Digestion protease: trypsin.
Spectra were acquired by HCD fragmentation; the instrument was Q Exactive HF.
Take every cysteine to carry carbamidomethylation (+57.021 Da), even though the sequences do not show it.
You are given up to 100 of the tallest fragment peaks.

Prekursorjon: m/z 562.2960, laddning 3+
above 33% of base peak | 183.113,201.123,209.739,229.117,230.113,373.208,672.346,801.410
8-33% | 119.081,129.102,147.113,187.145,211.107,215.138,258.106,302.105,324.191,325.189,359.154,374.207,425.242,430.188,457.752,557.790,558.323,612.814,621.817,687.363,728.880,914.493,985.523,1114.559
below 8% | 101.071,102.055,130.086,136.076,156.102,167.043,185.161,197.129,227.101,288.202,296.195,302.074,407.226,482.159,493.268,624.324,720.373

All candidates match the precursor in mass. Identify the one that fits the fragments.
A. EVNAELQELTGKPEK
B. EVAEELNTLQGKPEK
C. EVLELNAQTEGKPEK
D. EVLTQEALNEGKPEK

Answer: D (EVLTQEALNEGKPEK).

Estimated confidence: 0.99
Ions assigned: 101.07 is imm. Q | 102.06 is a1 | 129.10 is y1-18 | 130.09 is y1-17 | 147.11 is y1 | 187.15 is int LT-28 | 197.13 is int LT-18 | 201.12 is a2 | 211.11 is b2-18 | 215.14 is int LT | 227.10 is int PE | 229.12 is b2 | 230.11 is int TQ | 258.11 is int QE | 324.19 is b3-18 | 359.15 is int TQE | 373.21 is y3 | 425.24 is b4-18 | 457.75 is y8^2+ | 493.27 is y9^2+ | 557.79 is y10^2+ | 558.32 is y5 | 612.81 is y11-18^2+ | 621.82 is y11^2+ | 672.35 is y12^2+ | 687.36 is y6 | 720.37 is y13-17^2+ | 728.88 is y13^2+ | 801.41 is y7 | 914.49 is y8 | 985.52 is y9 | 1114.56 is y10